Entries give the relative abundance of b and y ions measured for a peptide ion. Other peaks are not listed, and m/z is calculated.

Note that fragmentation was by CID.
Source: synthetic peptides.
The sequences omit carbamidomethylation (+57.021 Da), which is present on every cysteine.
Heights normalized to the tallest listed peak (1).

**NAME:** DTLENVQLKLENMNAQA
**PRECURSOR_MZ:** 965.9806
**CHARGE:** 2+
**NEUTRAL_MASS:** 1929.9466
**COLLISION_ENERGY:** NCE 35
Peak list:
289.151 0.02 (y3)
403.194 0.10 (y4)
459.209 0.03 (b4)
509.753 0.01 (y9++)
534.234 0.06 (y5)
566.295 0.03 (y10++)
573.251 0.03 (b5)
577.824 0.02 (b10++)
630.324 0.03 (y11++)
642.346 0.02 (b11++)
648.277 0.20 (y6)
672.320 0.23 (b6)
679.858 0.01 (y12++)
699.367 0.03 (b12++)
736.880 0.06 (y13++)
764.887 0.07 (b13++)
777.320 0.15 (y7)
800.378 0.12 (b7)
801.401 0.13 (y14++)
821.909 0.08 (b14++)
857.427 0.66 (b15++)
890.404 0.33 (y8)
908.467 0.18 (y16++)
913.463 1.00 (b8)
921.457 0.83 (b16++)
1018.499 0.42 (y9)
1041.557 0.11 (b9)
1131.583 0.18 (y10)
1154.642 0.31 (b10)
1259.641 0.23 (y11)
1283.684 0.50 (b11)
1358.710 0.06 (y12)
1397.727 0.18 (b12)
1472.753 0.05 (y13)
1528.768 0.31 (b13)
1642.811 0.13 (b14)
1713.848 0.18 (b15)
1714.879 0.12 (y15)
//

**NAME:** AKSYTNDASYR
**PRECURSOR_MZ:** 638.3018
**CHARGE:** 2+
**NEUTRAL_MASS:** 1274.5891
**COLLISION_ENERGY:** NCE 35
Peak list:
200.139 0.10 (b2)
287.171 0.04 (b3)
338.182 0.03 (y2)
425.214 0.06 (y3)
426.198 0.02 (b8++)
450.235 0.04 (b4)
496.251 0.31 (y4)
551.282 0.03 (b5)
602.783 0.22 (y10++)
611.278 0.14 (y5)
665.325 0.01 (b6)
725.321 0.16 (y6)
780.352 0.15 (b7)
826.369 0.33 (y7)
851.389 0.02 (b8)
938.421 0.01 (b9)
989.432 0.33 (y8)
1076.464 1.00 (y9)
1101.485 0.02 (b10)
//

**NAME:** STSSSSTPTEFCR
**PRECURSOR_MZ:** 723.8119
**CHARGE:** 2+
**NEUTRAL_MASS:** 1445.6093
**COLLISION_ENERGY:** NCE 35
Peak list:
335.150 0.06 (y2)
363.151 0.01 (b4)
450.183 0.04 (b5)
482.218 0.17 (y3)
537.215 0.03 (b6)
586.256 0.04 (y10++)
611.261 0.09 (y4)
629.772 0.18 (y11++)
638.263 0.10 (b7)
680.296 0.02 (y12++)
712.308 0.02 (y5)
809.361 1.00 (y6)
836.363 0.01 (b9)
910.409 0.26 (y7)
965.406 0.05 (b10)
997.441 0.23 (y8)
1084.473 0.09 (y9)
1112.474 0.02 (b11)
1171.505 0.05 (y10)
1258.537 0.02 (y11)
1272.505 0.02 (b12)
//

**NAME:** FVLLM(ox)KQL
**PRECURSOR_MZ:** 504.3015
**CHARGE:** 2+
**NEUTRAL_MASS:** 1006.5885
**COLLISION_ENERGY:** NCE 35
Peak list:
247.144 0.42 (b2)
260.160 0.05 (y2)
360.228 0.16 (b3)
374.725 0.02 (b6++)
381.233 0.34 (y6++)
388.255 0.11 (y3)
430.767 0.15 (y7++)
438.754 0.66 (b7++)
473.312 0.20 (b4)
535.291 0.20 (y4)
620.348 0.09 (b5)
648.375 0.36 (y5)
748.443 0.25 (b6)
761.459 1.00 (y6)
860.527 0.04 (y7)
876.501 0.27 (b7)
//

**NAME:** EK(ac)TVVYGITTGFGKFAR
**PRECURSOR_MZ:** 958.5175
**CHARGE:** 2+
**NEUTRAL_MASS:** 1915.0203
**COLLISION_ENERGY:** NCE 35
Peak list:
300.155 0.10 (b2)
393.224 0.07 (y3)
401.203 0.07 (b3)
442.243 0.02 (y8++)
466.758 0.02 (b8++)
492.767 0.03 (y9++)
500.271 0.08 (b4)
521.319 0.04 (y4)
549.309 0.03 (y10++)
567.806 0.02 (b10++)
577.819 0.02 (y11++)
578.341 0.20 (y5)
596.316 0.04 (b11++)
599.340 0.10 (b5)
659.351 0.08 (y12++)
669.851 0.03 (b12++)
698.361 0.03 (b13++)
708.885 0.05 (y13++)
725.409 0.11 (y6)
758.420 0.11 (y14++)
762.403 0.11 (b6)
782.431 0.39 (y7)
808.943 0.12 (y15++)
819.425 0.09 (b7)
835.943 0.06 (b15++)
871.462 0.05 (b16++)
883.478 0.35 (y8)
893.996 0.28 (y16++)
932.509 0.16 (b8)
984.526 0.72 (y9)
1033.556 0.02 (b9)
1097.610 0.19 (y10)
1134.604 0.03 (b10)
1154.632 1.00 (y11)
1191.626 0.02 (b11)
1317.695 0.99 (y12)
1338.694 0.03 (b12)
1395.715 0.02 (b13)
1416.763 0.32 (y13)
1515.832 0.09 (y14)
1523.810 0.03 (b14)
1616.880 0.09 (y15)
1670.879 0.02 (b15)
1741.916 0.03 (b16)
//

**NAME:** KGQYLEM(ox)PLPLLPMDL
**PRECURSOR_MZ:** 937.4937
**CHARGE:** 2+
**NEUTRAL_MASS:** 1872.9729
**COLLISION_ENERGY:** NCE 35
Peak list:
475.222 0.54 (y4)
588.306 0.11 (y5)
590.330 0.02 (b5)
643.844 0.02 (b11++)
700.386 0.06 (b12++)
701.390 0.02 (y6)
719.372 0.04 (b6)
748.913 0.04 (b13++)
798.443 0.31 (y7)
814.433 0.05 (b14++)
866.408 0.09 (b7)
871.946 0.11 (b15++)
1008.580 0.07 (y9)
1076.544 0.39 (b9)
1155.615 0.04 (y10)
1284.658 0.01 (y11)
1286.681 0.16 (b11)
1399.765 1.00 (b12)
//

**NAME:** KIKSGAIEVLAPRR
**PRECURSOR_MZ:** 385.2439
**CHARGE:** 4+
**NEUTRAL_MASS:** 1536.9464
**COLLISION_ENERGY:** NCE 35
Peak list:
175.119 0.05 (y1)
185.644 0.02 (b3++)
214.640 0.07 (y3++)
242.186 0.05 (b2)
250.159 0.10 (y4++)
293.190 0.01 (b6++)
306.701 0.12 (y5++)
318.535 0.22 (y8+++)
342.214 0.02 (y9+++)
349.732 0.06 (b7++)
356.235 0.45 (y6++)
361.221 0.01 (y10+++)
370.281 0.07 (b3)
370.901 0.05 (b11+++)
390.231 0.01 (y11+++)
414.253 0.02 (b8++)
420.756 1.00 (y7++)
428.273 0.07 (y3)
432.930 0.20 (y12+++)
455.286 0.08 (b13+++)
457.313 0.04 (b4)
463.787 0.02 (b9++)
470.624 0.69 (y13+++)
477.298 0.25 (y8++)
499.310 0.02 (y4)
512.817 0.07 (y9++)
514.335 0.02 (b5)
520.329 0.02 (b10++)
541.327 0.07 (y10++)
584.844 0.23 (y11++)
585.372 0.24 (b6)
648.891 0.03 (y12++)
698.456 0.02 (b7)
//

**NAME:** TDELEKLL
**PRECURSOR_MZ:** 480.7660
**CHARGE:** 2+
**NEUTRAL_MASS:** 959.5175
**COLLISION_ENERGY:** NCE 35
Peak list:
217.082 0.60 (b2)
245.186 0.32 (y2)
251.665 0.01 (y4++)
346.124 0.56 (b3)
358.677 0.07 (b6++)
372.729 0.04 (y6++)
373.281 0.32 (y3)
415.219 0.85 (b7++)
430.242 0.11 (y7++)
459.209 0.55 (b4)
502.324 0.68 (y4)
588.251 0.26 (b5)
615.408 0.60 (y5)
716.346 0.33 (b6)
744.450 1.00 (y6)
829.430 0.97 (b7)
859.477 0.05 (y7)
//

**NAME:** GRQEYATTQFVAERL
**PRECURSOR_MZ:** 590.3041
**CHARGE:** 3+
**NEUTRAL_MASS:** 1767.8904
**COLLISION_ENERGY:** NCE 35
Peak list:
288.203 0.13 (y2)
353.169 0.02 (b6++)
367.713 0.07 (y6++)
403.693 0.04 (b7++)
417.246 0.24 (y3)
431.743 0.07 (y7++)
454.217 0.11 (b8++)
471.231 0.02 (b4)
482.267 0.09 (y8++)
488.283 0.69 (y4)
518.246 0.42 (b9++)
532.790 0.04 (y9++)
568.309 0.11 (y10++)
634.294 0.04 (b5)
641.315 0.71 (b11++)
676.833 0.38 (b12++)
705.331 0.07 (b6)
734.420 0.33 (y6)
741.355 0.16 (b13++)
806.379 0.07 (b7)
819.405 1.00 (b14++)
862.478 0.09 (y7)
907.427 0.04 (b8)
1035.485 0.07 (b9)
//

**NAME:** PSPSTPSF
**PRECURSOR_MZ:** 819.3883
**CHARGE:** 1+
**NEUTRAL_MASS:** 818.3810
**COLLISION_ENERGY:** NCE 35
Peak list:
282.145 0.02 (b3)
350.171 0.22 (y3)
451.219 0.08 (y4)
470.225 0.28 (b5)
567.277 0.03 (b6)
635.304 1.00 (y6)
654.309 0.06 (b7)
722.336 0.06 (y7)
//

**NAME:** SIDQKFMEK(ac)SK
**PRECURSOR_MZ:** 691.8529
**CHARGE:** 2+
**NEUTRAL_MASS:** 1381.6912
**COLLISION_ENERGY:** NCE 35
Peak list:
201.123 0.03 (b2)
234.145 0.05 (y2)
316.150 0.07 (b3)
332.670 0.04 (y5++)
404.250 0.29 (y3)
425.710 0.01 (b7++)
444.209 0.09 (b4)
470.252 0.04 (y7++)
533.293 0.21 (y4)
534.281 0.35 (y8++)
572.304 0.06 (b5)
575.284 0.01 (b9++)
591.795 0.57 (y9++)
648.337 0.04 (y10++)
664.333 0.45 (y5)
719.372 0.13 (b6)
811.402 1.00 (y6)
850.413 0.21 (b7)
939.497 0.36 (y7)
979.455 0.18 (b8)
1067.555 0.08 (y8)
1149.561 0.11 (b9)
1182.582 0.24 (y9)
1236.593 0.10 (b10)
//

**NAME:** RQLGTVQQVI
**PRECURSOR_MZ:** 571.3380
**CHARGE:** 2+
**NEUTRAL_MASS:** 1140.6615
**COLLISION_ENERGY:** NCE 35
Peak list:
231.170 0.03 (y2)
285.167 0.01 (b2)
359.229 0.02 (y3)
392.227 0.01 (b7++)
398.251 0.03 (b3)
455.272 0.02 (b4)
456.257 0.17 (b8++)
487.287 0.04 (y4)
505.791 1.00 (b9++)
556.320 0.03 (b5)
655.389 0.08 (b6)
744.425 0.01 (y7)
783.447 0.07 (b7)
857.509 0.02 (y8)
911.506 0.10 (b8)
1010.574 0.01 (b9)
//

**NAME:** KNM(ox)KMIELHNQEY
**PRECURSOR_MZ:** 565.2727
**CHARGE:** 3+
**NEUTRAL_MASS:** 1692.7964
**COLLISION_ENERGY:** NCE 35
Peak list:
182.081 0.07 (y1)
243.145 0.02 (b2)
311.124 0.02 (y2)
325.162 0.01 (b5++)
381.704 0.03 (b6++)
390.181 0.02 (b3)
446.225 0.02 (b7++)
466.709 0.01 (y7++)
502.767 0.03 (b8++)
518.276 0.04 (b4)
523.251 0.02 (y8++)
553.225 0.12 (y4)
571.296 0.06 (b9++)
588.771 0.01 (y9++)
628.318 0.11 (b10++)
690.284 0.02 (y5)
692.347 0.39 (b11++)
726.336 0.02 (y11++)
756.869 1.00 (b12++)
783.358 0.16 (y12++)
803.368 0.03 (y6)
932.411 0.02 (y7)
//